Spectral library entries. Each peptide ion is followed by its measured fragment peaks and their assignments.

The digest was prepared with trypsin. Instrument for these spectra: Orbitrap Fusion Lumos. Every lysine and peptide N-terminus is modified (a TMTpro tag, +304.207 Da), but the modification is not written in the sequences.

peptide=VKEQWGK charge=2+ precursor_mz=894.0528
- 143.363 ... 23
- 226.814 ... 262
- 226.832 ... 182
- 226.849 ... 29
- 226.881 ... 22
- 230.170 ... 57
- 232.176 ... 84
- 236.563 ... 21
- 304.208 ... 21
- 305.215 ... 87 whole tag
- 319.773 ... 20
- 376.287 ... 30 a1
- 388.288 ... 54
- 404.283 ... 179 b1
- 451.320 ... 93 y1
- 476.998 ... 23
- 508.341 ... 172 y2
- 517.369 ... 27
- 621.425 ... 23
- 624.180 ... 21
- 632.662 ... 22
- 692.415 ... 37 y6²⁺
- 694.420 ... 105 y3
- 721.854 ... 22
- 741.948 ... 47
- 745.304 ... 28
- 805.475 ... 32
- 806.494 ... 26
- 809.509 ... 29
- 822.477 ... 69 y4
- 836.584 ... 88 b2
- 885.048 ... 60 p-H2O²⁺
- 885.539 ... 49 p-NH3²⁺
- 951.520 ... 87 y5
- 965.627 ... 153 b3
- 1065.692 ... 31 a4
- 1093.684 ... 116 b4
- 1120.629 ... 42
- 1224.678 ... 26
- 1227.688 ... 29
- 1251.771 ... 64 a5
- 1279.761 ... 118 b5
- 1323.750 ... 55
- 1336.795 ... 41 b6
- 1354.795 ... 34
- 1383.823 ... 90 y6
- 1396.781 ... 43
- 1426.523 ... 24
- 1466.849 ... 24
- 1468.829 ... 63
- 1474.850 ... 45
- 1482.889 ... 48
- 1554.928 ... 28
- 1555.921 ... 97
- 1557.933 ... 62
- 1609.936 ... 66
- 1625.958 ... 63
- 1626.705 ... 37
- 1626.965 ... 511
- 1627.963 ... 999
- 1630.974 ... 767
- 1658.975 ... 41
Probability correct: 0.99

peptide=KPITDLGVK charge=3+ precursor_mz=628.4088
- 226.822 ... 129
- 230.170 ... 147
- 295.195 ... 66
- 305.214 ... 115 whole tag
- 322.241 ... 24
- 354.763 ... 18
- 355.264 ... 116
- 368.761 ... 35
- 369.261 ... 292 b1²⁺
- 388.288 ... 79
- 417.788 ... 20 b2²⁺
- 427.218 ... 42 internal-PITD
- 451.283 ... 40
- 451.319 ... 275 y1
- 460.333 ... 59
- 474.329 ... 92 b3²⁺
- 524.854 ... 56 b4²⁺
- 550.388 ... 74 y2
- 553.395 ... 31
- 564.365 ... 38
- 576.378 ... 50
- 580.386 ... 24
- 581.390 ... 406
- 582.366 ... 333 b5²⁺
- 607.409 ... 243 y3
- 609.385 ... 37
- 619.381 ... 134
- 638.909 ... 94 b6²⁺
- 667.419 ... 157 b7²⁺
- 702.955 ... 21
- 709.518 ... 22 a1
- 716.952 ... 63 b8²⁺
- 720.493 ... 234 y4
- 737.516 ... 169 b1
- 763.533 ... 23
- 790.005 ... 55
- 791.526 ... 52
- 827.529 ... 57
- 835.517 ... 67 y5
- 855.040 ... 64
- 861.545 ... 126
- 862.042 ... 181
- 864.046 ... 999
- 917.538 ... 24
- 936.568 ... 126 y6
- 990.577 ... 102
- 1002.595 ... 20
- 1007.601 ... 121
- 1081.634 ... 20
- 1082.636 ... 21
- 1120.686 ... 49
- 1146.703 ... 362 y8
- 1163.727 ... 54 b5
- 1177.708 ... 27
- 1248.790 ... 23
- 1276.780 ... 62
- 1333.838 ... 24 b7
- 1422.880 ... 23
- 1497.923 ... 59
- 1552.946 ... 67
- 1560.939 ... 39
- 1562.938 ... 45
- 1570.961 ... 403
- 1598.958 ... 37
Probability correct: 0.99

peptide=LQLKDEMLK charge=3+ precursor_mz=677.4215
- 226.811 ... 64
- 226.827 ... 170
- 230.170 ... 91
- 232.177 ... 135
- 305.214 ... 173 whole tag
- 329.216 ... 51
- 376.186 ... 39
- 378.732 ... 53
- 388.287 ... 45
- 390.303 ... 81 a1
- 418.297 ... 233 b1
- 451.319 ... 258 y1
- 460.264 ... 33
- 460.766 ... 34
- 546.355 ... 162 b2
- 564.403 ... 126 y2
- 603.887 ... 147 b5²⁺
- 656.381 ... 65
- 656.716 ... 92
- 659.439 ... 88 b3
- 668.411 ... 96 b6²⁺
- 695.444 ... 83 y3
- 733.929 ... 109 b7²⁺
- 738.904 ... 34
- 742.953 ... 47 y7²⁺
- 756.459 ... 39
- 790.471 ... 70 b8²⁺
- 806.981 ... 51 y8²⁺
- 807.484 ... 81 y8²⁺ iso1
- 824.486 ... 145 y4
- 830.964 ... 37
- 832.469 ... 35
- 863.527 ... 53
- 864.026 ... 68
- 927.050 ... 95
- 935.062 ... 95
- 935.558 ... 502
- 936.060 ... 999
- 938.065 ... 470
- 939.512 ... 109 y5
- 1046.632 ... 65
- 1047.632 ... 85
- 1050.642 ... 42
- 1175.680 ... 35
- 1176.678 ... 53
- 1212.682 ... 45
- 1307.717 ... 52
- 1419.807 ... 40
- 1420.790 ... 65
- 1423.813 ... 36
- 1566.919 ... 41
- 1638.952 ... 46
- 1639.952 ... 56
- 1644.951 ... 32
- 1645.966 ... 48
- 1692.954 ... 47
- 1694.958 ... 61
- 1708.979 ... 48
- 1709.976 ... 230
- 1710.978 ... 312
- 1717.995 ... 192
- 1718.999 ... 277
- 1739.968 ... 46
- 1741.985 ... 41
Probability correct: 0.99